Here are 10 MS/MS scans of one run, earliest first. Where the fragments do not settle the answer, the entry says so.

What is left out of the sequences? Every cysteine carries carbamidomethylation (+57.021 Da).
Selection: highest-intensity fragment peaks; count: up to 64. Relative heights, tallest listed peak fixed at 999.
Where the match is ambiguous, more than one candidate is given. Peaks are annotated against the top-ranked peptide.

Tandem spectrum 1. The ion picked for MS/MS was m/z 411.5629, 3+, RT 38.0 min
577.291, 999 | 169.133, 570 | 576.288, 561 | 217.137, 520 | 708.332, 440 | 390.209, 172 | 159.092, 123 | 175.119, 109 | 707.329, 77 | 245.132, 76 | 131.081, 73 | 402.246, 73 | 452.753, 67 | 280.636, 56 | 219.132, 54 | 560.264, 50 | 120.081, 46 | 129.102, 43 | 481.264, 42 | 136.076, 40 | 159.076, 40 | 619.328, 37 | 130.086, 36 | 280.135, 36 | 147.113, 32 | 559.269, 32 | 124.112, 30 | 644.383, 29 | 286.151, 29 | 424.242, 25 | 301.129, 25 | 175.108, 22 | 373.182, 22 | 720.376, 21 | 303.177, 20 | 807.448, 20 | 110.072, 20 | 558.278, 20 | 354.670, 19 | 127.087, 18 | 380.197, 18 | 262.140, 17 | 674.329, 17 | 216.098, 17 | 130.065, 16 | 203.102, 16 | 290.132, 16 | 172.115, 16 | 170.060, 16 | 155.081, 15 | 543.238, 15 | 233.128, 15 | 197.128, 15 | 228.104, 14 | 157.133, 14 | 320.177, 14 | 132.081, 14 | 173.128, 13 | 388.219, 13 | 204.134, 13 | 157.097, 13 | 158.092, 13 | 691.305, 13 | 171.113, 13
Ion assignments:
  175.119 y1
  131.081 a2
  402.246 y4
  452.753 y7++
  481.264 y8++
  136.076 Imm-Y
  159.076 b2
  644.383 y5
  807.448 y6
  158.092 y1-NH3
Candidate peptides:
- SALGPYK(gg)GGLR 90%

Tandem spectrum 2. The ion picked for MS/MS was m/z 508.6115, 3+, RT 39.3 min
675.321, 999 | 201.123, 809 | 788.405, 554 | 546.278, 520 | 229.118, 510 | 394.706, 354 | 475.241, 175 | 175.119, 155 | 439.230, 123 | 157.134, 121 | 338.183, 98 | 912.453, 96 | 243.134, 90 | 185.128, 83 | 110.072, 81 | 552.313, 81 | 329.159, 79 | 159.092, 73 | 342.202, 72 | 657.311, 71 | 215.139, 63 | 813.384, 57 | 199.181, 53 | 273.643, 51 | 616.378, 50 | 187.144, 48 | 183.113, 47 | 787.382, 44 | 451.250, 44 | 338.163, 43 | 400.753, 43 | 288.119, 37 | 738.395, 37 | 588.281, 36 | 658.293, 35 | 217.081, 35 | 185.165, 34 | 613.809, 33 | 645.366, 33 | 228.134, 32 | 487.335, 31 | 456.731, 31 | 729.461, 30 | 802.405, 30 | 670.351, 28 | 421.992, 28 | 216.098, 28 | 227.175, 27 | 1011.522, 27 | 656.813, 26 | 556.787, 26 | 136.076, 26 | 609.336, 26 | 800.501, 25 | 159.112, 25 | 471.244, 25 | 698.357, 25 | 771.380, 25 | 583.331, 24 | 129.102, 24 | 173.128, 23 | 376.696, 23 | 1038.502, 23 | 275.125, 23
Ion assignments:
  157.134 a2
  912.453 y7
  185.128 b2
  110.072 Imm-H
  813.384 y6
  613.809 y10++
  456.731 y7++
  670.351 y11++
  1011.522 y8
  556.787 y9++
  698.357 y5
  583.331 y4
  129.102 y1-H2O
Candidate peptides:
- LALNTVVDDHK(gg)GK 70%
- LALNTVVDDHKGK(gg) 20%

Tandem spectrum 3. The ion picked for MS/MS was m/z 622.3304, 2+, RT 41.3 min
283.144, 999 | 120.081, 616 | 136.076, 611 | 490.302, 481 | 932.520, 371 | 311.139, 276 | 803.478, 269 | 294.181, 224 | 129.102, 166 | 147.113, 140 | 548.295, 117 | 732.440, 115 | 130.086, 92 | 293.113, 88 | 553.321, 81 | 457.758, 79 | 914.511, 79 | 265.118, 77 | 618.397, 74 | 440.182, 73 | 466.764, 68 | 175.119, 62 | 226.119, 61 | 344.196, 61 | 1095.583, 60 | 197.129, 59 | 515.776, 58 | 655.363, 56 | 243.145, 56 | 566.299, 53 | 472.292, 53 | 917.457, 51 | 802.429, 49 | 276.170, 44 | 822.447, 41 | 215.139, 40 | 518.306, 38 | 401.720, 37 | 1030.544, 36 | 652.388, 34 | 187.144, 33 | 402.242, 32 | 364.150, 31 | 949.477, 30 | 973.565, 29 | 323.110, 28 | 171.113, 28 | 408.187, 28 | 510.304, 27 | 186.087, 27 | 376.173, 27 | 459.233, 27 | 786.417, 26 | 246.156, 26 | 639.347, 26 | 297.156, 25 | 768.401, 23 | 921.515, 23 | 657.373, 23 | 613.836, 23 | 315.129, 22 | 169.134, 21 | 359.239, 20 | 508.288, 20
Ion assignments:
  283.144 a2
  120.081 Imm-F
  136.076 Imm-Y
  490.302 y4
  932.520 y8
  311.139 b2
  803.478 y7
  294.181 y2
  129.102 y1-H2O
  147.113 y1
  548.295 y9++
  732.440 y6
  130.086 y1-NH3
  293.113 int(YE)
  457.758 y8-H2O++
  914.511 y8-H2O
  265.118 int(YE-CO)
  618.397 y5
  440.182 b3
  466.764 y8++
  344.196 int(PVF)
  1095.583 y9
  197.129 int(PV)
  243.145 int(NK)
  472.292 y4-H2O
  276.170 y2-H2O
  402.242 y7++
  364.150 int(YEA)
  949.477 b8
  186.087 int(AN)
  315.129 int(EAN)
  169.134 int(PV-CO)
Candidate peptides:
- FYEANKPVFK picked at isotope +1 99%

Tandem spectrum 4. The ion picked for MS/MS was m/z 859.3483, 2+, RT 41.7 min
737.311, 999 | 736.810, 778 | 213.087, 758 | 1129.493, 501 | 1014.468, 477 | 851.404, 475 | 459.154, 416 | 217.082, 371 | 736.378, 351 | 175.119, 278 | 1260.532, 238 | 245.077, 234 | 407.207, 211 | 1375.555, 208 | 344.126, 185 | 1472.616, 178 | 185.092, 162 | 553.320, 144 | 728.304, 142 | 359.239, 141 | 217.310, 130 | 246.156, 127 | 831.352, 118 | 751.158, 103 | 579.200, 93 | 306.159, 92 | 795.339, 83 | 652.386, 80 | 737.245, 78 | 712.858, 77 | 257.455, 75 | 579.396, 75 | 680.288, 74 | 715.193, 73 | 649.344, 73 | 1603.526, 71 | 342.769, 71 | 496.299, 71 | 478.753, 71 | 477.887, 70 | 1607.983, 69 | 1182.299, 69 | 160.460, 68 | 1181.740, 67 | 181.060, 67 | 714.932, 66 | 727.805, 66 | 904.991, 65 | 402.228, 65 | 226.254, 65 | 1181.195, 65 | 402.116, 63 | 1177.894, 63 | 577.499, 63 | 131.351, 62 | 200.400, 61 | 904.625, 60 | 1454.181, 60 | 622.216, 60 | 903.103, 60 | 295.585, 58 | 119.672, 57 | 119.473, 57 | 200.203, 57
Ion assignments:
  737.311 y11++ M+1
  736.810 y11++
  213.087 int(PD)
  1129.493 y8
  1014.468 y7
  851.404 y6
  459.154 int(PDMD)
  217.082 a2
  736.378 y5
  175.119 y1
  1260.532 y9
  245.077 b2
  407.207 y3
  1375.555 y10
  344.126 int(PDM)
  1472.616 y11
  185.092 int(PD-CO)
  728.304 y11-H2O++ M+1
  306.159 y2
  737.245 int(PDMDYD)
  649.344 y4
  727.805 y11-H2O++
  622.216 int(PDMDY)
Candidate peptides:
- DEPDMDYDSK(gg)TMR picked at isotope +1 99%

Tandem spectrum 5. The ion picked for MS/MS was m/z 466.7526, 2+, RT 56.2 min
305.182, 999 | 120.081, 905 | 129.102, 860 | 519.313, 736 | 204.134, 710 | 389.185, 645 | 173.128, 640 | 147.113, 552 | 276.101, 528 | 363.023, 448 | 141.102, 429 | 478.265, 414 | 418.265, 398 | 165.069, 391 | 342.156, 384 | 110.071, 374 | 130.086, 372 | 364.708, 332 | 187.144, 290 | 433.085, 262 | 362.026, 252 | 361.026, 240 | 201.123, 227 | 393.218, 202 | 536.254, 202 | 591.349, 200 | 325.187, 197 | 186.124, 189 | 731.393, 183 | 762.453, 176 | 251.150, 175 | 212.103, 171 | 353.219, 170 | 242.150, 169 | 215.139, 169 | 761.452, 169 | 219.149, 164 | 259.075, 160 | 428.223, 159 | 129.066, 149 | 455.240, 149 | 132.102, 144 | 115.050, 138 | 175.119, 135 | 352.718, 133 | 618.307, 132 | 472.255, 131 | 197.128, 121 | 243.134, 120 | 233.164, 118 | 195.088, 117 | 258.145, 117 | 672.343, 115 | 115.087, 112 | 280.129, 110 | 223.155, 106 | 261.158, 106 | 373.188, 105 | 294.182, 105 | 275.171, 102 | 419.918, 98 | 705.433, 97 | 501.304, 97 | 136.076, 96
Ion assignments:
  120.081 Imm-F
  129.102 y1-H2O
  147.113 y1
  478.265 y4
  342.156 b3
  110.071 Imm-H
  130.086 y1-NH3
  364.708 y6++
  393.218 y7++
  591.349 y5
  455.240 b4
  294.182 y2
Candidate peptides:
- FGHLPSFK 99%

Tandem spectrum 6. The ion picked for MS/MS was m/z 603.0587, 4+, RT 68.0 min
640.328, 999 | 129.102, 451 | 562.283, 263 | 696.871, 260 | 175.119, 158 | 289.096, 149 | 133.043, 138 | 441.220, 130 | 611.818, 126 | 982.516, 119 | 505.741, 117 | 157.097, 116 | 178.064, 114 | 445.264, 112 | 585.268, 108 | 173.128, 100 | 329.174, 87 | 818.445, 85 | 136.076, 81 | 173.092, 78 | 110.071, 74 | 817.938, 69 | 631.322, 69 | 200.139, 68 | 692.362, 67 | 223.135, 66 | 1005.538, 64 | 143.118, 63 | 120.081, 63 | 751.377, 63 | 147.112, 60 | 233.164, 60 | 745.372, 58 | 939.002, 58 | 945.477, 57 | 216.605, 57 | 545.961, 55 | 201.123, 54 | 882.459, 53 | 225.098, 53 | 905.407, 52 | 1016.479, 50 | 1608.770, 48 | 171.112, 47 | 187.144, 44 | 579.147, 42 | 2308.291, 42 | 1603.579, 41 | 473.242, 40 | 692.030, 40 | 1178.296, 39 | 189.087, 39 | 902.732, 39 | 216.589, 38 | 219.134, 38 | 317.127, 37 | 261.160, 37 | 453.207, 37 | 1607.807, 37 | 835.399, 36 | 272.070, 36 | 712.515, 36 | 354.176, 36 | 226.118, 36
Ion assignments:
  640.328 y12++
  129.102 a2
  562.283 y10++
  696.871 y13++
  175.119 y1
  289.096 int(CQ)
  133.043 Imm-C(cam)
  441.220 y8++
  611.818 y11++
  982.516 y17++
  505.741 y9++
  157.097 b2
  445.264 y4
  173.128 int(SL-CO)
  329.174 y6++
  818.445 y14++ M+1
  110.071 Imm-H
  817.938 y14++
  631.322 y12-H2O++
  223.135 y4++
  143.118 int(IG-CO)
  751.377 y19+++
  745.372 b20+++
  939.002 y16++
  201.123 int(SL)
  882.459 y15++
  225.098 int(SH)
  1016.479 b8
  171.112 int(IG)
  317.127 b3
Candidate peptides:
- GVCQSLEK(gg)IGVLESHPDGGRR picked at isotope +1 99%

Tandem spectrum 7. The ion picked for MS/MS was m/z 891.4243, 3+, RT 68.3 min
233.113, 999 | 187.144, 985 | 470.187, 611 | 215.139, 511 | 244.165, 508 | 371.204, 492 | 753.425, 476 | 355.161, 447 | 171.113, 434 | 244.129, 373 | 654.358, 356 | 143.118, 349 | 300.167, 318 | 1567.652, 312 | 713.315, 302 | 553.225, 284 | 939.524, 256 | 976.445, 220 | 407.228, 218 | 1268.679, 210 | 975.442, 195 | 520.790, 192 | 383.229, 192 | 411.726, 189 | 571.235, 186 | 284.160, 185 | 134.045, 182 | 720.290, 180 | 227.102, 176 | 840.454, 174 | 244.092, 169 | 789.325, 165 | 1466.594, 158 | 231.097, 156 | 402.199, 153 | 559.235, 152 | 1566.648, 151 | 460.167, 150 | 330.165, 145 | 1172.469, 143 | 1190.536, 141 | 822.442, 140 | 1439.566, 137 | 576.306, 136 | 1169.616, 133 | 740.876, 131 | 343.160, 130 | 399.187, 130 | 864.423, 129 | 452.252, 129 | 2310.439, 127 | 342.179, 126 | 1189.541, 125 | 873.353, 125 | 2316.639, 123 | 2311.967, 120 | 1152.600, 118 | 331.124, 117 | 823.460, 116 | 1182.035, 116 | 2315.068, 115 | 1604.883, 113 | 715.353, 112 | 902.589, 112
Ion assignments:
  233.113 y2
  470.187 int(NEEP)
  371.204 b3
  753.425 b7
  355.161 int(PEQ)
  244.129 int(TAA)
  654.358 b6
  300.167 b2
  939.524 b9
  1268.679 b12
  520.790 b10++
  383.229 int(PSVV)
  411.726 b8-H2O++
  571.235 int(PEQDT)
  284.160 int(PSV)
  134.045 y1
  840.454 b8
  460.167 int(SNEE)
  330.165 int(VTE)
  822.442 b8-H2O
  576.306 b11-H2O++
  1169.616 b11
  864.423 b16++
  1152.600 b11-NH3
  331.124 int(SNE)
Candidate peptides:
- GK(gg)APSVVSVTEVSNEEPEQDTAAVD 99%

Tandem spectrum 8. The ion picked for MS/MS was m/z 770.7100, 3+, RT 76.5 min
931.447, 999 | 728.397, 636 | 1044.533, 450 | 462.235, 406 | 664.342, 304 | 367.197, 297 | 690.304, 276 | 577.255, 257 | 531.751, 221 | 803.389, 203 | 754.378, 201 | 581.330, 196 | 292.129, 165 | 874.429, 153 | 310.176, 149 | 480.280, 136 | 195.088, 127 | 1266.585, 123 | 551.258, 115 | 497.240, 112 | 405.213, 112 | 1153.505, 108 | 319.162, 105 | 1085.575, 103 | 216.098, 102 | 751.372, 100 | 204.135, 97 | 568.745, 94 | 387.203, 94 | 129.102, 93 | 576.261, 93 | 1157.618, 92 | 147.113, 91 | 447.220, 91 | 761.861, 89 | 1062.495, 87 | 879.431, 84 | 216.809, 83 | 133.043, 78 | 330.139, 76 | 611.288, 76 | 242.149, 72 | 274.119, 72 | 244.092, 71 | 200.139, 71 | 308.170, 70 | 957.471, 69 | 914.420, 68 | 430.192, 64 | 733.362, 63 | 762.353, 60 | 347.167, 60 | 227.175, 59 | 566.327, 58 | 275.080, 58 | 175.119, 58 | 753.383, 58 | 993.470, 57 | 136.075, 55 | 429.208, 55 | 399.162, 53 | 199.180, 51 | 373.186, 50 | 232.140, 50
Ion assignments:
  931.447 y9
  1044.533 y10
  664.342 b6
  690.304 y6
  577.255 b10++
  803.389 y7
  754.378 b14++
  874.429 y8
  195.088 b2
  1266.585 b11
  551.258 b5
  497.240 b9++
  1153.505 b10
  319.162 y3
  216.098 int(SQ)
  751.372 b7
  204.135 y2
  568.745 b10-NH3++
  387.203 int(CLI)
  129.102 y1-H2O
  576.261 y5
  1157.618 y11
  147.113 y1
  447.220 y4
  879.431 b8
  133.043 Imm-C(cam)
  330.139 int(SQN)
  242.149 int(IGA)
  244.092 int(EN)
  308.170 b3
  914.420 y9-NH3
  430.192 y4-NH3
  733.362 b7-H2O
  227.175 int(LI)
  275.080 int(NC)
  993.470 b9
  429.208 y8-NH3++
  199.180 int(LI-CO)
Candidate peptides:
- GHLENISQNCLIGAINEQN(deam)GK 99%

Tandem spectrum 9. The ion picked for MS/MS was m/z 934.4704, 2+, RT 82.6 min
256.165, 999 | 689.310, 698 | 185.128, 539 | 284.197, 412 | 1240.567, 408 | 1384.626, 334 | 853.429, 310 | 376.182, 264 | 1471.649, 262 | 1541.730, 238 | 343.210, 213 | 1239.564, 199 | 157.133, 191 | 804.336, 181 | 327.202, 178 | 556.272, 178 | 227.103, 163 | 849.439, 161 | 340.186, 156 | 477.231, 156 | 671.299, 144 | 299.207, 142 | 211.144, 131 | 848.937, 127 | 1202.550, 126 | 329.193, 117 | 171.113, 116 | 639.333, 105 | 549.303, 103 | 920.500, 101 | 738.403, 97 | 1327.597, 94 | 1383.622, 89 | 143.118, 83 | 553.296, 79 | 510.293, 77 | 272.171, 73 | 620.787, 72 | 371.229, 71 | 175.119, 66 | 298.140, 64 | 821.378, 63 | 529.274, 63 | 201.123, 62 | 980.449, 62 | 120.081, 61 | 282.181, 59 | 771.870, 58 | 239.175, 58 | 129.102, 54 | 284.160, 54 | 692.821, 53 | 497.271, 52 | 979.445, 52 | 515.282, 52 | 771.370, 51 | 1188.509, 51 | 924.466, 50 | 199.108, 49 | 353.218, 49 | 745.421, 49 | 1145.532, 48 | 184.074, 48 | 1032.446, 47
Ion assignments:
  284.197 b3
  1240.567 y11 M+1
  1384.626 y13 M+1
  343.210 y3
  1239.564 y11
  171.113 b2
  1383.622 y13
  143.118 a2
  272.171 y2
  175.119 y1
  821.378 y7
  529.274 y5
  980.449 y9 M+1
  979.445 y9
Candidate peptides:
- GIILSGSPYSAYEADAPR picked at isotope +1 90%

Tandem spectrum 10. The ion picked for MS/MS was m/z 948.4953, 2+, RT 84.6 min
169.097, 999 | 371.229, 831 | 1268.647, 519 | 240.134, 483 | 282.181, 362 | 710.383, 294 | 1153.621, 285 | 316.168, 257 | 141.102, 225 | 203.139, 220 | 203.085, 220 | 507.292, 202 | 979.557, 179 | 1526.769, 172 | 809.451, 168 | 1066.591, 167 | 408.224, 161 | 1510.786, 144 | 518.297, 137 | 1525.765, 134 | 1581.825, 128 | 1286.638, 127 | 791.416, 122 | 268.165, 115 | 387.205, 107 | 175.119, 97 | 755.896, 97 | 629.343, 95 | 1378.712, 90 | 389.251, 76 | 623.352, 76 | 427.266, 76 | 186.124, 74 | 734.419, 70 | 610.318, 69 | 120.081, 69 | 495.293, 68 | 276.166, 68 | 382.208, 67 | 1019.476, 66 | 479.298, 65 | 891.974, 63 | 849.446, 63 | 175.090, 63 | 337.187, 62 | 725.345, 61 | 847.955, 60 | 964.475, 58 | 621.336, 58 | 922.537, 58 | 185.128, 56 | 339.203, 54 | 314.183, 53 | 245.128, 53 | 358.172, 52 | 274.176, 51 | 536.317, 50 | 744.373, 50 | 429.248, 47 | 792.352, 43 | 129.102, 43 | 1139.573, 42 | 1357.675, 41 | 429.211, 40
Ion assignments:
  169.097 b2
  371.229 y4
  240.134 b3
  282.181 int(PAL)
  316.168 int(AFP)
  141.102 a2
  203.139 y2
  507.292 b6
  1526.769 b14 M+1
  408.224 b5
  518.297 y5
  1525.765 b14
  268.165 int(PAV)
  387.205 int(AFPA)
  734.419 b8
  610.318 int(PAVNLD)
  120.081 Imm-F
  495.293 int(PAVNL)
  382.208 int(PAVN)
  479.298 a6
  849.446 b9
  337.187 b4
  964.475 b10
  621.336 b7
  185.128 y2-H2O
  339.203 int(APAV)
  245.128 int(FP)
  358.172 int(DK(gg))
  274.176 y3
  429.248 int(FPAL)
Candidate peptides:
- PAAPAVNLDDK(gg)TAFPALA 99%

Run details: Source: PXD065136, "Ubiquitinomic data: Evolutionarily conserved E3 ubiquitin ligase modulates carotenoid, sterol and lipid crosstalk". The analysed material came from Phaffia rhodozyma. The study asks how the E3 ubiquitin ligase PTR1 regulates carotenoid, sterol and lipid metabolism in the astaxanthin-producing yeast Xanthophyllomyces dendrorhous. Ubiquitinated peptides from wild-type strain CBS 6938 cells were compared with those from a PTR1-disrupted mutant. The sample: strain: CBS 6938; genotype: wild type; material: cells; time: 12 h culture; extract: K-ε-GG ubiquitin remnant peptide enrichment. The peptides come from proteins digested with trypsin. The measurements used Q Exactive HF-X as the mass spectrometer and HCD for fragmentation.